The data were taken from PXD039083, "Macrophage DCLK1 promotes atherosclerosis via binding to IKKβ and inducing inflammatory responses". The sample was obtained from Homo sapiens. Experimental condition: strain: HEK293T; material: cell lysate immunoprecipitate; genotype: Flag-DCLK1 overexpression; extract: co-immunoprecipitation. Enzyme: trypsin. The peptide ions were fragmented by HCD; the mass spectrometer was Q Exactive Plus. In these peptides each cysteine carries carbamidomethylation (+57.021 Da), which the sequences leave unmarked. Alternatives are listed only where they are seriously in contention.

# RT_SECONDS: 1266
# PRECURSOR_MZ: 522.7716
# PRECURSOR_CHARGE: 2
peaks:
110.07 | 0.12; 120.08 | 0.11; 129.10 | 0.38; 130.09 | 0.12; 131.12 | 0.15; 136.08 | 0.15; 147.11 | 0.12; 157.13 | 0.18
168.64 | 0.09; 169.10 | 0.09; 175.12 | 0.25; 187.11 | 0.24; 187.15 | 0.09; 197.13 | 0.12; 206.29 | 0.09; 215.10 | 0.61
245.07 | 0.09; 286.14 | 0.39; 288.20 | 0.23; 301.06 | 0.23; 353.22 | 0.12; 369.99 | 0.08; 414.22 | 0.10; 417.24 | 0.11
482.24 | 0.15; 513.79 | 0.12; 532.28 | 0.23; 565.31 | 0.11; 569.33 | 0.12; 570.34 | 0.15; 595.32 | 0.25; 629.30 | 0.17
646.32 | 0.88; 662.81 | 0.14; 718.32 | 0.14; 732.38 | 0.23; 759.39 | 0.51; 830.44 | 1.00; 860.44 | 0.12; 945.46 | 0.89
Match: VDALNDEIR 0.99
Chemical formula: C43H73N13O17
Calculated mass: 1043.5247 Da
Mass error: +3.7 ppm
Bond coverage: 8 of 8
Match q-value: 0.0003
Residues whose order the peaks leave open: none
Fragment assignments:
m/z 175.12: y1
m/z 187.11: a2
m/z 215.10: b2
m/z 286.14: b3
m/z 288.20: y2
m/z 417.24: y3
m/z 532.28: y4
m/z 629.30: y5-NH3
m/z 646.32: y5
m/z 759.39: y6
m/z 830.44: y7
m/z 945.46: y8